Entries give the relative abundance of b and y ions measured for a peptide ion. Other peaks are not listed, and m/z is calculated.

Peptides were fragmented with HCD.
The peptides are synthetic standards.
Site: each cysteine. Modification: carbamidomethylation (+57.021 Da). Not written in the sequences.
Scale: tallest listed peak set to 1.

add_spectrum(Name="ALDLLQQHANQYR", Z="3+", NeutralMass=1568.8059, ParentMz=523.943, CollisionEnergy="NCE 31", x=np.array([1157.5811, 1044.4969, 916.4384, 788.3798, 749.8917, 693.3497, 651.3209, 635.8362, 580.2838, 579.2941, 522.7521, 466.2408, 458.7228, 413.2395, 394.6935, 338.1823, 300.1554, 185.1284, 175.1190]), y=np.array([0.03, 0.16, 0.27, 0.40, 0.06, 1.00, 0.31, 0.33, 0.25, 0.50, 0.12, 0.06, 0.04, 0.04, 0.08, 0.07, 0.29, 0.32, 0.09]), ann=["y9", "y8", "y7", "y6", "y12++", "y11++", "y5", "y10++", "y4", "y9++", "y8++", "y3", "y7++", "b4", "y6++", "y2", "b3", "b2", "y1"])

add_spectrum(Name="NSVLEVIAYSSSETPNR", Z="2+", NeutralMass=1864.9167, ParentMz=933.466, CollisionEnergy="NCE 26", x=np.array([1565.7805, 1452.6965, 1323.6539, 1224.5854, 1111.5015, 1040.4644, 989.5302, 877.4010, 876.4442, 826.4669, 790.3690, 755.4298, 703.3369, 642.3457, 616.3049, 543.2773, 487.2623, 414.2347, 386.2146, 301.1506, 202.0822]), y=np.array([0.21, 0.35, 0.47, 0.87, 1.00, 0.95, 0.10, 0.63, 0.07, 0.09, 0.32, 0.13, 0.16, 0.34, 0.09, 0.25, 0.27, 0.12, 0.27, 0.36, 0.09]), ann=["y14", "y13", "y12", "y11", "y10", "y9", "b9", "y8", "y16++", "b8", "y7", "b7", "y6", "b6", "y5", "b5", "y4", "b4", "y3", "b3", "b2"])

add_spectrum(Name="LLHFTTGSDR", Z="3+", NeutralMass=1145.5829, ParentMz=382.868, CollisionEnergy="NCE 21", x=np.array([783.3632, 770.4196, 713.3981, 636.2947, 612.3504, 535.2471, 517.2567, 511.3027, 486.7429, 460.7147, 434.1994, 392.1852, 385.7134, 377.1779, 364.2343, 357.2027, 318.6510, 306.6788, 290.1459, 268.1272, 256.1550, 227.1754, 217.6033, 189.0926, 175.1190]), y=np.array([0.11, 0.01, 0.02, 0.06, 0.12, 0.32, 0.35, 0.05, 0.02, 0.17, 1.00, 0.01, 0.01, 0.24, 0.11, 0.03, 0.01, 0.06, 0.10, 0.10, 0.01, 0.03, 0.08, 0.06, 0.09]), ann=["y7", "b7", "b6", "y6", "b5", "y5", "y9++", "b4", "b9++", "y8++", "y4", "y7++", "b7++", "y3", "b3", "b6++", "y6++", "b5++", "y2", "y5++", "b4++", "b2", "y4++", "y3++", "y1"])

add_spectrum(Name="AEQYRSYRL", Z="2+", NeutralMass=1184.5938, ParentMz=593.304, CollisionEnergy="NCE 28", x=np.array([898.4053, 735.3420, 648.3100, 557.7856, 538.2984, 527.7569, 493.2643, 492.2089, 451.2664, 429.2350, 329.1456, 288.2030, 201.0870, 132.1019]), y=np.array([0.14, 0.06, 0.12, 0.04, 0.24, 0.59, 1.00, 0.04, 0.04, 0.03, 0.17, 0.03, 0.20, 0.04]), ann=["b7", "b6", "b5", "y8++", "y4", "b8++", "y7++", "b4", "y3", "y6++", "b3", "y2", "b2", "y1"])

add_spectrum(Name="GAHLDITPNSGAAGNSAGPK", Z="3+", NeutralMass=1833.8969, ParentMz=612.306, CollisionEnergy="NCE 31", x=np.array([1063.5167, 1030.4912, 919.4632, 916.4483, 829.4163, 772.3948, 708.3675, 701.3577, 630.3206, 607.3198, 603.2991, 573.2991, 567.7805, 564.2756, 532.2620, 503.7513, 494.2358, 460.2352, 459.2562, 403.2138, 386.7010, 379.2088, 372.2242, 351.1825, 301.1870, 266.1248, 244.1656, 147.1128, 129.0659]), y=np.array([0.05, 0.07, 0.07, 0.22, 0.33, 0.30, 0.76, 1.00, 0.95, 0.30, 0.15, 0.13, 0.08, 0.24, 0.11, 0.11, 0.16, 0.07, 0.09, 0.07, 0.07, 0.12, 0.06, 0.05, 0.16, 0.15, 0.19, 0.06, 0.08]), ann=["b11", "y12", "b9", "y11", "y10", "y9", "b7", "y8", "y7", "b6", "b13++", "y6", "b12++", "y13++", "b11++", "b10++", "b5", "b9++", "y5", "b8++", "y9++", "b4", "y4", "y8++", "y3", "b3", "y2", "y1", "b2"])

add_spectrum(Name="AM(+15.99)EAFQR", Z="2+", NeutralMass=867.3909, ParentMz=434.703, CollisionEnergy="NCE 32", x=np.array([797.3610, 650.3256, 521.2831, 450.2459, 399.1842, 348.1224, 303.1775, 219.0798, 175.1190]), y=np.array([0.02, 1.00, 0.43, 0.23, 0.02, 0.08, 0.08, 0.15, 0.28]), ann=["y6", "y5", "y4", "y3", "y6++", "b3", "y2", "b2", "y1"])

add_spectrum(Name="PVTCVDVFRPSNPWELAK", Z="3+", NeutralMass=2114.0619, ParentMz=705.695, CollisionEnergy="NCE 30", x=np.array([1041.5364, 1009.5118, 959.9777, 949.4669, 909.4538, 892.9249, 829.4385, 779.9042, 743.4086, 722.3908, 686.8375, 672.8566, 672.3021, 646.3559, 557.2752, 460.2766, 331.2340, 298.1761, 218.1499, 197.1284, 147.1128]), y=np.array([0.07, 0.14, 1.00, 0.05, 0.24, 0.08, 0.20, 0.13, 0.08, 0.06, 0.06, 0.06, 0.05, 0.07, 0.04, 0.05, 0.12, 0.12, 0.14, 0.42, 0.21]), ann=["y9", "y17++", "y16++", "b16++", "y15++", "b15++", "y14++", "y13++", "y6", "y12++", "b12++", "y11++", "b6", "y5", "b5", "y4", "y3", "b3", "y2", "b2", "y1"])

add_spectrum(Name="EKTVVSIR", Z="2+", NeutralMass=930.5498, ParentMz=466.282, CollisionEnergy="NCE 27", x=np.array([802.5145, 757.4454, 674.4196, 644.3614, 573.3719, 557.3293, 474.3035, 458.2609, 401.7609, 375.2350, 359.1925, 337.7134, 288.2030, 287.1896, 258.1448, 175.1190]), y=np.array([0.01, 0.01, 1.00, 0.01, 0.37, 0.01, 0.57, 0.03, 0.15, 0.36, 0.08, 0.01, 0.03, 0.01, 0.11, 0.07]), ann=["y7", "b7", "y6", "b6", "y5", "b5", "y4", "b4", "y7++", "y3", "b3", "y6++", "y2", "y5++", "b2", "y1"])

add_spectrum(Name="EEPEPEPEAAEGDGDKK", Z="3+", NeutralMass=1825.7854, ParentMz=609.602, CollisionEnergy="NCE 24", x=np.array([1342.6121, 1116.5167, 890.4214, 819.3843, 784.8574, 748.3472, 736.3310, 671.8097, 623.2833, 619.3046, 558.7620, 447.2562, 445.7143, 410.1958, 275.2078, 259.0925, 147.1128]), y=np.array([0.02, 0.04, 0.02, 0.02, 0.89, 0.03, 0.06, 1.00, 0.02, 0.03, 0.14, 0.02, 0.03, 0.02, 0.05, 0.21, 0.01]), ann=["y13", "y11", "y9", "y8", "y15++", "y7", "y14++", "y13++", "y12++", "y6", "y11++", "y4", "y9++", "y8++", "y2", "b2", "y1"])